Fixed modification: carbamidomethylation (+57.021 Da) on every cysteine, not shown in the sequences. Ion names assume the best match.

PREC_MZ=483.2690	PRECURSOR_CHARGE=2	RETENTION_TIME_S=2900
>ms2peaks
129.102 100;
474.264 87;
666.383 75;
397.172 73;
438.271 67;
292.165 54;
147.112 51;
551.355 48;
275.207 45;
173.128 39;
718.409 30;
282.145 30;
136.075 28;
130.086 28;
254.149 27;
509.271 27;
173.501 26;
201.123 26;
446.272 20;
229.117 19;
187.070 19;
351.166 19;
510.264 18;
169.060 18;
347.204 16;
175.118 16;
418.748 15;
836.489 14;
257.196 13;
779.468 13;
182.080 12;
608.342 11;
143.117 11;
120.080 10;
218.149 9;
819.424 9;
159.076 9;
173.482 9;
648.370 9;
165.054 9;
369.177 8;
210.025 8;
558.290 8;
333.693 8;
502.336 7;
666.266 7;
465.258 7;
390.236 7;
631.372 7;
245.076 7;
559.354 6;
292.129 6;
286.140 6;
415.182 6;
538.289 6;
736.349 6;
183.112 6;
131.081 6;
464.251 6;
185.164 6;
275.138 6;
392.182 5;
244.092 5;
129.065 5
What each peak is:
* 129.102 = y1-H2O
* 474.264 = p-H2O 2+
* 666.383 = y5
* 397.172 = b4-H2O
* 438.271 = y3
* 292.165 = YK internal
* 147.112 = y1
* 551.355 = y4
* 275.207 = y2
* 282.145 = b3-H2O
* 136.075 = imm Y
* 130.086 = y1-NH3
* 201.123 = LD-CO internal
* 229.117 = LD internal
* 187.070 = b2
* 169.060 = b2-H2O
* 418.748 = y7 2+
* 836.489 = y7
* 257.196 = y2-H2O
* 779.468 = y6
* 819.424 = b7
* 159.076 = a2
* 648.370 = y5-H2O
* 333.693 = y5 2+
* 390.236 = y6 2+
* 286.140 = GLD internal
* 415.182 = b4
* 392.182 = DIY internal
Best hit: EGLDIYKK [secure]
Modifications: none | Calculated mass: 964.5229 Da | Precursor mass error: +0.5 ppm | Explained intensity: 67% | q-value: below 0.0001 | Source protein: Phosphatidylinositol-binding clathrin assembly protein (Picalm, Q7M6Y3) | Protein positions: 232-239 | Observed mass: 964.523 Da

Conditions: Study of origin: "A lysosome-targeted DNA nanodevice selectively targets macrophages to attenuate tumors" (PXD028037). Taxonomy: Mus musculus. Enzyme used for proteolysis: trypsin. The fragmentation method was HCD, and the measurements were made on Orbitrap Fusion Lumos.